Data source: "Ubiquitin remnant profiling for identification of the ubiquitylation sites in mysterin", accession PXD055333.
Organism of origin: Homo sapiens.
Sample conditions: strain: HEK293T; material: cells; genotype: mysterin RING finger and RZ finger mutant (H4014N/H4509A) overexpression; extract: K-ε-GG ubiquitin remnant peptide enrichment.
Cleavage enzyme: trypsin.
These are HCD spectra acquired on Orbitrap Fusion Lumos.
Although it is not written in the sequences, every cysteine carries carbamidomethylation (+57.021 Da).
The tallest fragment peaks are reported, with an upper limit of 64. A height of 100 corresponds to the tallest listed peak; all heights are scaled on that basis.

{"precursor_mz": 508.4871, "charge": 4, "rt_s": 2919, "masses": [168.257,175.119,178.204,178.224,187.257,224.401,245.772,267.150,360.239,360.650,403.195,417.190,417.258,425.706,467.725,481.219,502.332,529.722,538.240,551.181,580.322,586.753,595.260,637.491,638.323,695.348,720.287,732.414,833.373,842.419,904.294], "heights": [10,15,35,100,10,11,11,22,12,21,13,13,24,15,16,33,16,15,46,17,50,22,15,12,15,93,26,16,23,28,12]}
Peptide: DCHHLGIQNNFDYK(gg)R
ID confidence: 99%
Elemental formula: C86H127N29O27S; Theoretical neutral mass: 2029.9177 Da; Precursor mass error: +0.8 ppm; Share of listed intensity explained: 55%; Cleavages seen: 9 of 14; Source protein: Deoxynucleoside triphosphate triphosphohydrolase SAMHD1 (SAMHD1, Q9Y3Z3); Species: Homo sapiens; Order not fixed by the main ion series: D1-G6
Fragment assignments: y1 175.119, b6^2 360.650, b7^2 417.190, y2 417.258, b8^2 481.219, b9-17^2 529.722, b9^2 538.240, y3 580.322, b10-17^2 586.753, b10^2 595.260, y4 695.348, b6 720.287, b7 833.373, y5 842.419